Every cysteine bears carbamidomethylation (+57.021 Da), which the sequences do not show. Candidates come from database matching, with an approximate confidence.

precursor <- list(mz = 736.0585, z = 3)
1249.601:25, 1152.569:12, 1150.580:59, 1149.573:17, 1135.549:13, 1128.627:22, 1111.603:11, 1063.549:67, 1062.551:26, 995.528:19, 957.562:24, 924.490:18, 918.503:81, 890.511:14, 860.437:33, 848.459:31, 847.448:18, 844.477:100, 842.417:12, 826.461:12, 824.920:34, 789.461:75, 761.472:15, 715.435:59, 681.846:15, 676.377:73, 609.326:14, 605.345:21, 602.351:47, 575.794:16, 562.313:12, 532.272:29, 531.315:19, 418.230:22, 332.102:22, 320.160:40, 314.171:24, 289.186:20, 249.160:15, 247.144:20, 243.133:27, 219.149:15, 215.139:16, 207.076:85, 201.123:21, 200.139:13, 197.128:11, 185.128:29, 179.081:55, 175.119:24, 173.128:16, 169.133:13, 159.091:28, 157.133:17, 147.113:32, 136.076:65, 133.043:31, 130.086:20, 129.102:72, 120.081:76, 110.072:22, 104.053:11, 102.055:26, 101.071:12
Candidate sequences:
1) TRFSLALECGNIEIALEAAK (0.99)
Molecular formula: C96H160N26O31S
Calculated monoisotopic mass: 2205.1464 Da
Precursor error: +3.3 ppm
Backbone bonds with an ion: 14 of 19
Source protein: Coatomer subunit alpha (COPA, P53621)
Organism: Homo sapiens
Order not shown by the fragments: T1-L5
Matched peaks:
1249.601:25 (b11), 1152.569:12 (unknown), 1150.580:59 (unknown), 1149.573:17 (unknown), 1135.549:13 (b10), 1128.627:22 (y11), 1111.603:11 (y11-NH3), 1063.549:67 (unknown), 1062.551:26 (unknown), 995.528:19 (unknown), 957.562:24 (y9), 924.490:18 (unknown), 918.503:81 (b8), 890.511:14 (a8), 860.437:33 (unknown), 848.459:31 (unknown), 847.448:18 (unknown), 844.477:100 (y8), 842.417:12 (unknown), 826.461:12 (y8-H2O), 824.920:34 (unknown), 789.461:75 (b7), 761.472:15 (a7), 715.435:59 (y7), 681.846:15 (b12(2+)), 676.377:73 (b6), 609.326:14 (unknown), 605.345:21 (b5), 602.351:47 (y6), 575.794:16 (unknown), 562.313:12 (unknown), 532.272:29 (unknown), 531.315:19 (y5), 418.230:22 (y4), 332.102:22 (internal CGN), 320.160:40 (unknown), 314.171:24 (internal ALE), 289.186:20 (y3), 249.160:15 (unknown), 247.144:20 (unknown), 243.133:27 (internal LE), 219.149:15 (unknown), 215.139:16 (internal LE-CO), 207.076:85 (unknown), 201.123:21 (y2-NH3), 200.139:13 (y2-H2O), 197.128:11 (unknown), 185.128:29 (internal LA), 179.081:55 (unknown), 175.119:24 (unknown), 173.128:16 (unknown), 169.133:13 (unknown), 159.091:28 (unknown), 157.133:17 (internal LA-CO), 147.113:32 (y1), 136.076:65 (unknown), 133.043:31 (C(cam) immonium), 130.086:20 (y1-NH3), 129.102:72 (y1-H2O), 120.081:76 (F immonium), 110.072:22 (unknown), 104.053:11 (unknown), 102.055:26 (E immonium), 101.071:12 (unknown)

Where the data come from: The biological source of the sample is Homo sapiens. Sample conditions: material: cell line; strain: OVCA433. Enzymatic digestion was performed using trypsin. For these spectra the fragmentation method was HCD.